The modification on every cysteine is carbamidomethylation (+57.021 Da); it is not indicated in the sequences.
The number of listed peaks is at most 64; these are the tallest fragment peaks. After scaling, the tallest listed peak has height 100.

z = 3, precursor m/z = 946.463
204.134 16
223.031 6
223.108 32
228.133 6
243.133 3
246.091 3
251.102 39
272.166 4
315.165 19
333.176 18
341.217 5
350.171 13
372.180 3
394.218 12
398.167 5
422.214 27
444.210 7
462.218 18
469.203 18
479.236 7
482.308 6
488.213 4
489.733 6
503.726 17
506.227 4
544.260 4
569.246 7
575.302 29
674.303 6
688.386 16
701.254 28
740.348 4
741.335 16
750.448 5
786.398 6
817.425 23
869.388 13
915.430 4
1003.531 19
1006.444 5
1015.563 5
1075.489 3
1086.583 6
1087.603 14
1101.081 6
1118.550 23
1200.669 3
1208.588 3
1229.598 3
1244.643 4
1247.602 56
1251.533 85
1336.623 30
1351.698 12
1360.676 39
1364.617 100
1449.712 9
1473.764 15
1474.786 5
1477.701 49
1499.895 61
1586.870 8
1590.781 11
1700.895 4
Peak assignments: 204.134 y2, 228.133 int(NL), 243.133 int(LE), 246.091 int(MN), 315.165 y3-H2O, 333.176 y3, 341.217 int(NLL), 394.218 a4, 422.214 b4, 444.210 y4-H2O, 462.218 y4, 479.236 b5, 503.726 b9^2, 569.246 b10^2, 575.302 y5, 674.303 b12-NH3^2, 688.386 y6, 741.335 b7, 817.425 y7, 869.388 b8, 1003.531 y9, 1006.444 b9, 1075.489 b19^2, 1118.550 y10, 1208.588 y21^2, 1229.598 y11-H2O, 1247.602 y11, 1251.533 b11, 1336.623 a12, 1360.676 y12, 1364.617 b12, 1449.712 a13, 1473.764 y13, 1477.701 b13, 1586.870 y14, 1590.781 b14, 1700.895 y15
Match: GNLHGFDQHMNLLLEDSVEILEEGK
Chance of being right: 99%
Chemical formula: C123H193N33O42S; Calculated monoisotopic mass: 2836.3702 Da; Matched intensity: 70%; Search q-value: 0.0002; From protein: Putative snRNP Sm-like protein (NVIE_008740, A0A060HNF5); Organism: Nitrososphaera viennensis; Precursor neutral mass: 2836.367 Da; Order not shown by the fragments: G1-H4, F6-D7, S17-V18, G24-K25

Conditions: The biological source of the sample is Nitrososphaera viennensis EN76. Protease: trypsin. The spectra were recorded on Q Exactive Plus. Note that fragments of known charge are reported as if singly charged.